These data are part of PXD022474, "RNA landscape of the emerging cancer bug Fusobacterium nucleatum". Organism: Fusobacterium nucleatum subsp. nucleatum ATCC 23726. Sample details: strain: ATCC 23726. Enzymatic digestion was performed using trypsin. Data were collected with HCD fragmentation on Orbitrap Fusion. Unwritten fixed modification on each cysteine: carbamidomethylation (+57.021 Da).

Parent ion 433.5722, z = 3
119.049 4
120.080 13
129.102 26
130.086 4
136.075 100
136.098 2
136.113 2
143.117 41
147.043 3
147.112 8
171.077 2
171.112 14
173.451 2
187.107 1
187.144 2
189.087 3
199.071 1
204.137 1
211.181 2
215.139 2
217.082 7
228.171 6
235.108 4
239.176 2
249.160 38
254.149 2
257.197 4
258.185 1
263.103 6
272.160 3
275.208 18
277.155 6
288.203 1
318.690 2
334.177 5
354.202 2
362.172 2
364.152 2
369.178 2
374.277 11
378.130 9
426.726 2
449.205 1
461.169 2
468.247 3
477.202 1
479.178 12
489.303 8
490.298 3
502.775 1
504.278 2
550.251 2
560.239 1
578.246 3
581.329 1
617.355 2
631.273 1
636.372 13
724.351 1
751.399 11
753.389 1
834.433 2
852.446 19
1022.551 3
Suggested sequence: YLGLTDFDVKK
Chance of being right: 99%
Mods: none
Calculated monoisotopic mass: 1297.6918 Da
Mass error: +2.3 ppm
Bond coverage: 9 of 10
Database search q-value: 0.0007
Protein: glutamate formimidoyltransferase (ftcD, D5RBK0)
Residues: 305-315
Observed mass: 1297.695 Da
Explained peaks: {"147.112": "y1", "275.208": "y2", "374.277": "y3", "489.303": "y4", "636.372": "y5", "318.690": "y5 2+", "751.399": "y6", "852.446": "y7", "426.726": "y7 2+", "1022.551": "y9", "277.155": "b2", "334.177": "b3", "129.102": "y1-H2O", "130.086": "y1-NH3", "257.197": "y2-H2O", "834.433": "y7-H2O", "502.775": "y9-H2O 2+", "249.160": "a2", "143.117": "LG-CO internal", "171.112": "LG internal", "187.144": "LT-CO internal", "189.087": "TD-CO internal", "199.071": "TD-H2O internal", "215.139": "LT internal", "217.082": "TD internal", "228.171": "VK internal", "235.108": "DF-CO internal", "254.149": "GLT-H2O internal", "263.103": "DF internal", "272.160": "GLT internal", "362.172": "FDV internal", "364.152": "TDF internal", "378.130": "DFD internal", "477.202": "DFDV internal", "479.178": "TDFD internal", "120.080": "imm F", "136.075": "imm Y"}